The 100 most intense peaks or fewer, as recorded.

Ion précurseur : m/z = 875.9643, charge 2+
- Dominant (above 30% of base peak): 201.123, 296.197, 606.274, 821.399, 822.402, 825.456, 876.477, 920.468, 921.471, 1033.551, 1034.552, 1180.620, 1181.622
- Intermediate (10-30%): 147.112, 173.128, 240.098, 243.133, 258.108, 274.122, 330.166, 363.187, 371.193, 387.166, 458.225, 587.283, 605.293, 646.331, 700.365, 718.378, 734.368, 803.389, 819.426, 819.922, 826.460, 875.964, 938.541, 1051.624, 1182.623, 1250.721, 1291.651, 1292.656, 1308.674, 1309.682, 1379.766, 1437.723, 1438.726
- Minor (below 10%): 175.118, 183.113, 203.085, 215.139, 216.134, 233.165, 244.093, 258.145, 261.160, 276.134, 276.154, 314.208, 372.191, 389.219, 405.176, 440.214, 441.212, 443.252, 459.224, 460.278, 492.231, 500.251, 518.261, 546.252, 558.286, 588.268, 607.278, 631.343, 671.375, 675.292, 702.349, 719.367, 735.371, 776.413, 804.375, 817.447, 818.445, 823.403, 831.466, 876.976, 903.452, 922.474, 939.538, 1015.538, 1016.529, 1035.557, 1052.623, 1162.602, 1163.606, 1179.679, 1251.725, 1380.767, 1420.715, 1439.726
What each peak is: 147.112 (y1), 276.154 (y2), 363.187 (y3), 492.231 (y4), 606.274 (y5), 734.368 (y6), 821.399 (y7), 920.468 (y8), 1033.551 (y9), 1180.620 (y10), 1308.674 (y11), 1437.723 (y12), 719.367 (y12++), 819.426 (y14++), 201.123 (b2), 314.208 (b3), 443.252 (b4), 718.378 (b6), 831.466 (b7), 258.145 (y2-H2O), 588.268 (y5-H2O), 803.389 (y7-H2O), 804.375 (y7-NH3), 1015.538 (y9-H2O), 1016.529 (y9-NH3), 1162.602 (y10-H2O), 1291.651 (y11-NH3), 646.331 (y11-NH3++), 183.113 (b2-H2O), 296.197 (b3-H2O), 700.365 (b6-H2O), 173.128 (a2), 875.964 (parent++), 215.139 (internal-LE-CO), 216.134 (internal-SK), 233.165 (internal-FL-CO), 240.098 (internal-EQ-H2O), 243.133 (internal-LE), 244.093 (internal-NE), 258.108 (internal-EQ), 261.160 (internal-FL), 276.134 (internal-QF), 330.166 (internal-SLE), 371.193 (internal-LEQ), 372.191 (internal-KNE), 387.166 (internal-EQF-H2O), 389.219 (internal-QFL), 405.176 (internal-EQF), 458.225 (internal-SLEQ), 518.261 (internal-LEQF), 607.278 (y5 isotope), 735.371 (y6 isotope), 819.922 (y14++ isotope), 822.402 (y7 isotope), 823.403 (y7 2nd isotope), 921.471 (y8 isotope), 922.474 (y8 2nd isotope), 1034.552 (y9 isotope), 1035.557 (y9 2nd isotope), 1163.606 (y10-H2O isotope), 1181.622 (y10 isotope), 1182.623 (y10 2nd isotope), 1292.656 (y11-NH3 isotope), 1309.682 (y11 isotope), 1438.726 (y12 isotope), 1439.726 (y12 2nd isotope)
Match: ISLEQFLVSKNESEK
ID confidence: very high, 99%
Monoisotopic mass: 1749.9149 Da; Matched intensity: 77%; Protein: Hypothetical lipoprotein (Fjoh_1393, A5FK44); Organism: Flavobacterium johnsoniae

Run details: The sample originates from Flavobacterium johnsoniae UW101. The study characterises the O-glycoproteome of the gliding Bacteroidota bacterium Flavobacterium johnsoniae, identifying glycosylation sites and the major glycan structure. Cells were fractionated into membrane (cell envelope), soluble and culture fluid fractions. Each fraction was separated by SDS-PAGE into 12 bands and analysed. Conditions of this sample: strain: UW101; extract: SDS-PAGE gel bands, trypsin digest. Proteolytic enzyme: trypsin. The peptides were measured on Orbitrap Fusion Lumos.